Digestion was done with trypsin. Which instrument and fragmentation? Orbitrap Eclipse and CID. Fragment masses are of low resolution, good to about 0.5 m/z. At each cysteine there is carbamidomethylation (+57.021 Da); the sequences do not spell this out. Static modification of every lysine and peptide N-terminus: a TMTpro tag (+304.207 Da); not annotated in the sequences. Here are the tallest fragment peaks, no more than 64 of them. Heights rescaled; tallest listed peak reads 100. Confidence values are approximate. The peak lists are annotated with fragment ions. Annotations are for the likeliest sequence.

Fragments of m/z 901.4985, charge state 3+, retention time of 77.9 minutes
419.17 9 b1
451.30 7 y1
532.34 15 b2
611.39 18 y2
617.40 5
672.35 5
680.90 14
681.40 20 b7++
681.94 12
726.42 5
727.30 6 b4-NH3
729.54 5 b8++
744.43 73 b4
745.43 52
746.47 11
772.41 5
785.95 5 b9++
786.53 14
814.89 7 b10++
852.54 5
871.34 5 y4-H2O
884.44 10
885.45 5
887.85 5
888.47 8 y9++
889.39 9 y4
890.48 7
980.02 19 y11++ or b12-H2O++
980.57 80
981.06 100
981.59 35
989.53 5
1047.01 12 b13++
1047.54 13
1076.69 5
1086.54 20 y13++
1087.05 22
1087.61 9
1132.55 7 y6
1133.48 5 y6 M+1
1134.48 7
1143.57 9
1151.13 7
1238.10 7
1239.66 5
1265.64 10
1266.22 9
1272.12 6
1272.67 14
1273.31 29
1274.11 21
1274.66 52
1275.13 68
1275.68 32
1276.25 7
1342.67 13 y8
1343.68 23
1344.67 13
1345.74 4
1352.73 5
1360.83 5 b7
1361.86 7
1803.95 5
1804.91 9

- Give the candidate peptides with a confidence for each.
  NLPDPSKPLGWYDCK, confident

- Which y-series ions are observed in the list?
  y1, y2, y4, y6, y8, y9 and y13.

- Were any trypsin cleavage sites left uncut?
  Missed cleavages: none.

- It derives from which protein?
  Cytochrome (KY5_7053c, A0A291QK38), residues 579 to 593.

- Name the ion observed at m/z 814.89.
  m/z 814.89 is assigned as b10++, that is, the first 10 residues (NLPDPSKPLG), charge 2+.